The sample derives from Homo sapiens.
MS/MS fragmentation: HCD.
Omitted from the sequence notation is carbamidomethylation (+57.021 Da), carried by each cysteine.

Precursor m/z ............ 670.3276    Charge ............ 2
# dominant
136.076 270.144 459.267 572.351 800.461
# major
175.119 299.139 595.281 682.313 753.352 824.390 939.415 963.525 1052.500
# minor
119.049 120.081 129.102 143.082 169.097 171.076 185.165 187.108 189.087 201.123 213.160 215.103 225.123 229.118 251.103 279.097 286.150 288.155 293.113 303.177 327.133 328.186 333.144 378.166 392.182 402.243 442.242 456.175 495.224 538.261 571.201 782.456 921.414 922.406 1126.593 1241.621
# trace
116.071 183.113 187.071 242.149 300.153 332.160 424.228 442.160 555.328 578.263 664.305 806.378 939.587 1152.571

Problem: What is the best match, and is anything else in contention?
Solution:
1. STVIDAASGTFDR, confident

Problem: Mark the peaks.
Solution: 120.081 immonium F | 171.076 b(2)-H2O | 175.119 y(1) | 189.087 b(2) | 270.144 b(3)-H2O | 288.155 b(3) | 300.153 internal-IDA | 328.186 internal-VID | 333.144 y(6)-NH3++ | 538.261 y(4) | 595.281 y(5) | 664.305 y(6)-H2O | 682.313 y(6) | 753.352 y(7) | 806.378 y(8)-H2O | 824.390 y(8) | 921.414 y(9)-H2O | 939.415 y(9) | 1052.500 y(10)

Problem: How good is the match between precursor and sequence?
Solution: The theoretical value, m/z 670.3281, yields a relative error of -0.7 ppm.

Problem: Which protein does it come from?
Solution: BCAS3 microtubule associated cell migration factor (BCAS3, Q9H6U6), residues 816 to 828.

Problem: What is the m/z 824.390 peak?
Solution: The ion y(8) gives the peak at m/z 824.390; it corresponds to the last 8 residues (AASGTFDR), charge 1+.